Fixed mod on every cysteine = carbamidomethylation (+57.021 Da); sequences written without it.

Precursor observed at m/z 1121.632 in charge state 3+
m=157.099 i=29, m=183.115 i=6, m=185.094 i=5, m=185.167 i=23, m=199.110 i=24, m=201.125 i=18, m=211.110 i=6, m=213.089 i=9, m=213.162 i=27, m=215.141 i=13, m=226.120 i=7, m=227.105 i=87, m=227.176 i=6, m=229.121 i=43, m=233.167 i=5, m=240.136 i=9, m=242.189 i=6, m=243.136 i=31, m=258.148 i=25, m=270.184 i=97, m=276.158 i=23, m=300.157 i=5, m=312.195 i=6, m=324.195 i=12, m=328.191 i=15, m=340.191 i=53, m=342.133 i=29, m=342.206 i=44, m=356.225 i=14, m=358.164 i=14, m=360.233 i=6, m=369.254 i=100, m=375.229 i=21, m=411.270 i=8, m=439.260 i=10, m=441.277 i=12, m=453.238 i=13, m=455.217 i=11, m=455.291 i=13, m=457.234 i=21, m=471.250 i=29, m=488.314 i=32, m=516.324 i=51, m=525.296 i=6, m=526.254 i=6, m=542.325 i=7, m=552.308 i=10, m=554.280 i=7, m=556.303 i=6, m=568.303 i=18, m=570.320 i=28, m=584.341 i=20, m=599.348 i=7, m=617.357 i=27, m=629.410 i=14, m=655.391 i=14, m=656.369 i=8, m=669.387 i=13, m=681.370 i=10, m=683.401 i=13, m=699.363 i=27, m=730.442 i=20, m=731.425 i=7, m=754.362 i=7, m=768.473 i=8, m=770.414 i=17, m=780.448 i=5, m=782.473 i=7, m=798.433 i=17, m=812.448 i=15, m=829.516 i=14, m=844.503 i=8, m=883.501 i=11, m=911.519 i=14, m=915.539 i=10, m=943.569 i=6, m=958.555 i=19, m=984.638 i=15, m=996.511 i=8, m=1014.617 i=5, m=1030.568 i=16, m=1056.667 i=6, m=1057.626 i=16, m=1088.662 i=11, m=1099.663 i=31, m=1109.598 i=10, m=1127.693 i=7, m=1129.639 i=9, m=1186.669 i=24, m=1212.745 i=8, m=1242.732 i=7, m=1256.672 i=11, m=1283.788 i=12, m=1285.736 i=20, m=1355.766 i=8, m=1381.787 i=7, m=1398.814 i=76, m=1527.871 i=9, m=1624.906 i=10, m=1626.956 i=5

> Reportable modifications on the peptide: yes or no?
Yes, the peptide is modified: acetylation on the N-terminus.

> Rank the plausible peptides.
[+42.0106]-IIVFLNKLDLADPELVELVEVEVLELVEK (98%)

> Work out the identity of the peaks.
258.15 y2-H2O+
276.16 y2+
300.16 int(DLA)
328.19 int(VEV)
340.19 int(PEL)
342.13 int(DPE)
342.21 int(LDL)
356.23 int(LEL)
358.16 int(EVE)
360.23 int(IVF)
375.23 y3+
439.26 int(PELV)
441.28 int(VELV)
455.22 int(DPEL)
455.29 int(LVEL)
457.23 int(VEVE)
471.25 int(ELVE)
488.31 y4+
568.30 int(PELVE)
599.35 y5-H2O+
617.36 y5+
730.44 y6+
829.52 y7+
958.56 y8+
1057.63 y9+
1186.67 y10+
1285.74 y11+
1381.79 y12-NH3+
1398.81 y12+
1527.87 y13+
1626.96 y14+

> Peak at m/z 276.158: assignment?
The signal at m/z 276.158 corresponds to y2+, namely the last 2 residues (EK), charge 1+.